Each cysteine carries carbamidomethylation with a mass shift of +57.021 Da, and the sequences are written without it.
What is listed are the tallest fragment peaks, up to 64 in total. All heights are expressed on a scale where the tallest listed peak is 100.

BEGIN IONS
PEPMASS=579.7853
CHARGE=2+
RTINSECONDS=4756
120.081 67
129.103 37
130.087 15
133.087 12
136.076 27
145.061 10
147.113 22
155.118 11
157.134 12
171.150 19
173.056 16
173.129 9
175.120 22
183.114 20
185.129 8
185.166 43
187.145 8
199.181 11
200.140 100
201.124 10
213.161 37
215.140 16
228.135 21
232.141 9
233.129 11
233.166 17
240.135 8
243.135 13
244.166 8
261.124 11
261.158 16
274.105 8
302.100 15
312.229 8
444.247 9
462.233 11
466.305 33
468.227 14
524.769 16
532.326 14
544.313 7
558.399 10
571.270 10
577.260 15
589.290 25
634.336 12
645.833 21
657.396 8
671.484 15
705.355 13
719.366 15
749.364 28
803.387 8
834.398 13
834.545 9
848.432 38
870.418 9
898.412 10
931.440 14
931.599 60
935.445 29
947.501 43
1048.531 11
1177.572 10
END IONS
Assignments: 200.14 a2; 120.08 F immonium; 129.10 y1-H2O; 147.11 y1; 228.14 b2; 261.16 y2; 130.09 y1-NH3; 931.44 y7; 571.27 prec-NH3²⁺; 898.41 b7; 870.42 a7; 803.39 y6
Putative peptide: NLQLFMENK with a sodium ion in place of a proton (+21.982 Da) (unlocalised), weak

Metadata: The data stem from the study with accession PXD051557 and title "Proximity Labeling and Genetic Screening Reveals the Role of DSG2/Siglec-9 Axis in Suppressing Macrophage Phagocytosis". Organism(s): Homo sapiens. Conditions of this sample: strain: A375 melanoma cell line; material: cells; extract: streptavidin enrichment of biotinylated proteins. Protease: trypsin. MS2 spectra: HCD, acquired on Q Exactive.